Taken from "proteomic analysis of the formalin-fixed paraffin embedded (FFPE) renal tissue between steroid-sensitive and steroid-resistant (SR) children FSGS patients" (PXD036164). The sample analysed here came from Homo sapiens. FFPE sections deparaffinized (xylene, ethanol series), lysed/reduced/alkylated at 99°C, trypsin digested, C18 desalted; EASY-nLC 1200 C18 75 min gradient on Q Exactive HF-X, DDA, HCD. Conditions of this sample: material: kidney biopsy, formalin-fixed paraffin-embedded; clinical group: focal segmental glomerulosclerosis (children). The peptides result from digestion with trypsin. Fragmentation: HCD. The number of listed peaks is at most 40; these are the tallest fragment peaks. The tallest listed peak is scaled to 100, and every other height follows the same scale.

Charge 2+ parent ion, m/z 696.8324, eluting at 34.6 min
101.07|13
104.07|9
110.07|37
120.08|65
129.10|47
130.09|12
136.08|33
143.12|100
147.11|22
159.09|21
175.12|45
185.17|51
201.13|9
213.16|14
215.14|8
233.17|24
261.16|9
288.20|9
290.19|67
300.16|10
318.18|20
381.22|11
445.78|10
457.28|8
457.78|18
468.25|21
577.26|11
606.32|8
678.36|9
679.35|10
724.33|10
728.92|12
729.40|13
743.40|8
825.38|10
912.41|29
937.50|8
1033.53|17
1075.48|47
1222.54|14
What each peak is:
imm F	120.08
imm Y	136.08
a1	143.12
y1	175.12
a2	290.19
b2	318.18
y5	577.26
y6	724.33
y7	825.38
y8	912.41
y9	1075.48
y10	1222.54
Proposed peptides:
#1 [Carbamidomethyl]-LFYSTFATDDR, likely, 75%
#2 something unlisted, unlikely, 25%
Measured neutral mass: 1391.650 Da